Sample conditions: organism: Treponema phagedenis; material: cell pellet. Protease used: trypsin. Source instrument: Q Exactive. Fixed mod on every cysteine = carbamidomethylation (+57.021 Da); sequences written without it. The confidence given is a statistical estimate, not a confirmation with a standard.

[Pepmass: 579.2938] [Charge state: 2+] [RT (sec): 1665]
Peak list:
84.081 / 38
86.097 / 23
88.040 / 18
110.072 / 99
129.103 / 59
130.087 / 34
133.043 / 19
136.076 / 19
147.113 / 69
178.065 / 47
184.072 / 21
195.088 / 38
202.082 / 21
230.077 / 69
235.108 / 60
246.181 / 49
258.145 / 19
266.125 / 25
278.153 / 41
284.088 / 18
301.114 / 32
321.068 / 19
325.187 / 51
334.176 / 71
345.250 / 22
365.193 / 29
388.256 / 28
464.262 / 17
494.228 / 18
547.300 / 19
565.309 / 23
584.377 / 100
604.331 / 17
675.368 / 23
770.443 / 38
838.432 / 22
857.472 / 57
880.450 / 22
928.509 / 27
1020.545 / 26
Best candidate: NDASGEPVQIK
Estimated confidence: confident
PTMs: none
Calculated mass: 1156.5724 Da
Intensity explained: 47%
Residues whose order the peaks leave open: N1-D2, G5-E6, P7-V8, Q9-I10
Peaks accounted for: 84.081 K-17 immonium, 86.097 L/I immonium, 88.040 D immonium, 129.103 y1-18, 130.087 y1-17, 147.113 y1, 202.082 a2, 230.077 b2, 284.088 b3-17, 301.114 b3, 325.187 internal-PVQ, 388.256 y3, 584.377 y5, 770.443 y7, 857.472 y8, 928.509 y9
Likely interfering peptide: HGAVVTVTDMK, 2+, precursor 579.30. Ions: 195.088 b2, 266.125 b3, 278.153 y2, 365.193 b4, 464.262 b5, 494.228 y4, 565.309 b6, 880.450 b9, 1020.545 y10